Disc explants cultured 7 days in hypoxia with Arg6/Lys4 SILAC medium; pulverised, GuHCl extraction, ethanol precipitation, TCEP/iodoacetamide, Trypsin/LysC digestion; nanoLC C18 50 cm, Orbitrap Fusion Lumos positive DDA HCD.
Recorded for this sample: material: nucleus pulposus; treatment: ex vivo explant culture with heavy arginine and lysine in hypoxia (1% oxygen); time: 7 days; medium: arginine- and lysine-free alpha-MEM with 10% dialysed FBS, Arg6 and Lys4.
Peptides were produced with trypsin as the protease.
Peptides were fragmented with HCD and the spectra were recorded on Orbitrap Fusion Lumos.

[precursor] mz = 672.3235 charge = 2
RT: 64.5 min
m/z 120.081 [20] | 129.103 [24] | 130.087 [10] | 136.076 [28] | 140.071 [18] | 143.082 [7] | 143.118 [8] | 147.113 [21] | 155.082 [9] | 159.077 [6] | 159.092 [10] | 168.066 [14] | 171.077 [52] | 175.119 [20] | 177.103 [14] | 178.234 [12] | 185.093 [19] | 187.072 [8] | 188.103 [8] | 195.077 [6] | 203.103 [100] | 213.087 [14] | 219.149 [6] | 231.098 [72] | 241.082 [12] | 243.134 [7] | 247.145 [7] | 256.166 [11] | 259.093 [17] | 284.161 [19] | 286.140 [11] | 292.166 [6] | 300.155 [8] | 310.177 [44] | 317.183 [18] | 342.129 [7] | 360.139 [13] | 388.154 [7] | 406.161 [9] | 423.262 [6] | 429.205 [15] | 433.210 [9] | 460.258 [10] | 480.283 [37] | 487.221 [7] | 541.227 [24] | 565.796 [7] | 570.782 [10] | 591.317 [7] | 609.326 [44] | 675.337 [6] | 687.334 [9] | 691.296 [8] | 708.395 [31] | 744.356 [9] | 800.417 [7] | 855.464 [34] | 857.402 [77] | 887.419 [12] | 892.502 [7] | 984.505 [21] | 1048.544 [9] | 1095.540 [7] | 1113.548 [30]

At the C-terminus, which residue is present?
Lysine, K.

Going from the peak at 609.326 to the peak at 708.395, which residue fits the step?
Peak-to-peak difference 99.069; matches valine (V), residue mass 99.068.

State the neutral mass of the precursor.
Computed: 1342.632 Da. Method: (m/z − 1.00728) × 2.

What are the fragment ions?
imm. F = 120.081; y(1)-H2O = 129.103; y(1)-NH3 = 130.087; imm. Y = 136.076; y(1) = 147.113; int(EG-CO) = 159.077; int(EG) = 187.072; a(2) = 203.103; b(2)-H2O = 213.087; int(FV-CO) = 219.149; b(2) = 231.098; int(EE-H2O) = 241.082; int(FV) = 247.145; int(EE) = 259.093; int(VEG) = 286.140; y(2)-H2O = 292.166; int(EGI) = 300.155; y(2) = 310.177; b(3)-H2O = 342.129; b(3) = 360.139; int(EEF-H2O) = 388.154; int(EEF) = 406.161; y(3) = 423.262; int(FVEG) = 433.210; y(4) = 480.283; y(5)-H2O = 591.317; y(5) = 609.326; y(6) = 708.395; y(7) = 855.464; y(8) = 984.505; y(9)-H2O = 1095.540; y(9) = 1113.548

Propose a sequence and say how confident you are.
TEEEFVEGIYK [very strong]

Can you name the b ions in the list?
b2 and b3.